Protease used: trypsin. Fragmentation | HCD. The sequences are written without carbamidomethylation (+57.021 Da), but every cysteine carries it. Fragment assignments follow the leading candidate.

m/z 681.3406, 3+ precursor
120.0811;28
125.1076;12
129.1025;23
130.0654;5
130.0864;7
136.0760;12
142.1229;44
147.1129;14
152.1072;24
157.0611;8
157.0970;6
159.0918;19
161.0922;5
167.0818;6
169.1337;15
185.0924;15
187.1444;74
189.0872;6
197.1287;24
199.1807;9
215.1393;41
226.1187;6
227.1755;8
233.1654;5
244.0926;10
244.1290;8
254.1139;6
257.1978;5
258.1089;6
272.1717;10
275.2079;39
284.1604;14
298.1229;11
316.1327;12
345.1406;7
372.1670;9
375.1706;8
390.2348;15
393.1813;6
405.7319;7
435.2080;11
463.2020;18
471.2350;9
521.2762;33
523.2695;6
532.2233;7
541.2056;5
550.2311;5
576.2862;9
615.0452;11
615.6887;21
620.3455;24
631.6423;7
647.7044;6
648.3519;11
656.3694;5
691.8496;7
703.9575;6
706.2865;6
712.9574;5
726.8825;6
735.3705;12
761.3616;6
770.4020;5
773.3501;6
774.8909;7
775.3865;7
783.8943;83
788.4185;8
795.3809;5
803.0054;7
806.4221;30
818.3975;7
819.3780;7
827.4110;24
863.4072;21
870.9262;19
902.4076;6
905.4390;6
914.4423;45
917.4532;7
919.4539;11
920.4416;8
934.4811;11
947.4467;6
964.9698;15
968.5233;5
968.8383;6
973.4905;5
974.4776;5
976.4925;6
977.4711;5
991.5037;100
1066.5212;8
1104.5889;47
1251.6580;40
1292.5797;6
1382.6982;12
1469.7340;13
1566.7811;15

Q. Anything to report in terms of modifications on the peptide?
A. No, none to report.

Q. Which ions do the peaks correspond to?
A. 991.5037 y8; 783.8943 y13^2; 187.1444 a2; 1104.5889 y9; 914.4423 y16^2; 215.1393 b2; 1251.6580 y10; 275.2079 y2; 521.2762 y4; 806.4221 y6; 120.0811 immonium F; 197.1287 b2-H2O; 827.4110 y14^2; 620.3455 y5; 129.1025 y1-H2O; 159.0918 immonium W; 870.9262 y15^2; 463.2020 int. PSMF; 964.9698 y17^2; 185.0924 int. SP; 1566.7811 y13; 390.2348 y3; 284.1604 b3-H2O; 147.1129 y1; 1469.7340 y12; 316.1327 int. PSM; 1382.6982 y11; 735.3705 y12^2; 298.1229 int. PSM-H2O; 934.4811 y7; 576.2862 int. PSMFI; 372.1670 int. GQW; 471.2350 int. GQWV; 244.1290 int. DK; 375.1706 int. MDK; 788.4185 y6-H2O; 818.3975 y14-H2O^2; 917.4532 y7-NH3; 775.3865 y13-NH3^2; 691.8496 y11^2; 130.0864 y1-NH3; 774.8909 y13-H2O^2; 532.2233 int. WVMD; 189.0872 int. TS; 157.0970 int. SP-CO; 905.4390 y16-H2O^2; 773.3501 b8-H2O; 167.0818 int. SP-H2O; 973.4905 y8-H2O; 161.0922 int. TS-CO; 974.4776 y8-NH3; 257.1978 y2-H2O

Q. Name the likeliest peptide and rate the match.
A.
1. LTSSSPSMFIGQWVMDKK (99%)